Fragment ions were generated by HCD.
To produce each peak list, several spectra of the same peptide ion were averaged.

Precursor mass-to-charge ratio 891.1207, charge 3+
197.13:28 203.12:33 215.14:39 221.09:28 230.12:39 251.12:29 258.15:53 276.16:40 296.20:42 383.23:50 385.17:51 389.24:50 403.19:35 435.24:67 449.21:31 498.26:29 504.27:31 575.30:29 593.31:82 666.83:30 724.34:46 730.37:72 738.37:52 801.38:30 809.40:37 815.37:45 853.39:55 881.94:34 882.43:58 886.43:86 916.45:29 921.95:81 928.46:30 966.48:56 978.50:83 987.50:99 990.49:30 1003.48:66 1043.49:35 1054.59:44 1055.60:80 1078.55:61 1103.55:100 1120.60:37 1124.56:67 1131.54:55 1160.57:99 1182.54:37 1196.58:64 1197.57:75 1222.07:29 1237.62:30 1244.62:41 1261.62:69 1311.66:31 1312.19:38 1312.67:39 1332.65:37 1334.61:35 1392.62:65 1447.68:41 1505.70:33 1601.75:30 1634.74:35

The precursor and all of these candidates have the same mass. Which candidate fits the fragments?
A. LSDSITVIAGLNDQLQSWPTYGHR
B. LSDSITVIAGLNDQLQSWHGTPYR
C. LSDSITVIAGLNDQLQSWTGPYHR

B, i.e. LSDSITVIAGLNDQLQSWHGTPYR.

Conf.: almost certain
Assignments: 435.24 (y3), 593.31 (y5), 730.37 (y6), 916.45 (y7), 1003.48 (y8), 1131.54 (y9), 1244.62 (y10), 1601.75 (y13), 801.38 (y13++), 886.43 (y15++), 921.95 (y16++), 978.50 (y17++), 1078.55 (y19++), 403.19 (b4), 575.30 (y5-H2O), 385.17 (b4-H2O), 498.26 (b5-H2O)